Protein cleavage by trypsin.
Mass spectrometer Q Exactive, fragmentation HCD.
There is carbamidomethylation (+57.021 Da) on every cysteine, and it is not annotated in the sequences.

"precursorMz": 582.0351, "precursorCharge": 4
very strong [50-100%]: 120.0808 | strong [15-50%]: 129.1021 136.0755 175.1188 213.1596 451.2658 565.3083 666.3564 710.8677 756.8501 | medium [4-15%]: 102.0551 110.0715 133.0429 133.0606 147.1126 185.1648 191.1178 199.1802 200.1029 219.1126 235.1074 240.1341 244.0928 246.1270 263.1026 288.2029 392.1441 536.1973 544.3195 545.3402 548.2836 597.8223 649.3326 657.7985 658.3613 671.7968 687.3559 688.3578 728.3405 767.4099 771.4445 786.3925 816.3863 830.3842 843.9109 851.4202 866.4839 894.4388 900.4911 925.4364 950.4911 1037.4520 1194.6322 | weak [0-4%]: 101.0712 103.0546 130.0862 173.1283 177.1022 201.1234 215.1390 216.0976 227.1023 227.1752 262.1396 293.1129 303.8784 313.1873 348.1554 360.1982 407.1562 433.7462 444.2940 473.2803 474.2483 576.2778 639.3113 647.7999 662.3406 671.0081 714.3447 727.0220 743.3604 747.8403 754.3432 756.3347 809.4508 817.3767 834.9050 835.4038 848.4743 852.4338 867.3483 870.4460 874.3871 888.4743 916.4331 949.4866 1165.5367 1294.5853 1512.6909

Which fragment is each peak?
175.12 y1; 288.20 y2; 451.27 y3; 565.31 y4; 666.36 y5; 870.45 y7; 786.39 y13²⁺; 843.91 y14²⁺; 925.44 y15²⁺; 219.11 b2; 348.16 b3; 639.31 b5; 754.34 b6; 671.80 b11²⁺; 728.34 b12²⁺; 1512.69 b13; 756.85 b13²⁺; 830.38 b14²⁺; 548.28 y4-NH3; 649.33 y5-NH3; 852.43 y7-H2O; 834.91 y14-H2O²⁺; 916.43 y15-H2O²⁺; 747.84 b13-H2O²⁺; 191.12 a2; 216.10 internal-TN; 102.06 E immonium; 120.08 F immonium; 136.08 Y immonium; 835.40 y14-H2O²⁺ isotope

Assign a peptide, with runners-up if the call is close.
FAEKYDSDRTELGFTNYIR (99%)
Likely also present: DFELNALNAR (2+), giving 263.10 b2; 360.20 y3; 392.14 b3; 473.28 y4; 544.32 y5; 658.36 y6; 771.44 y7; 900.49 y8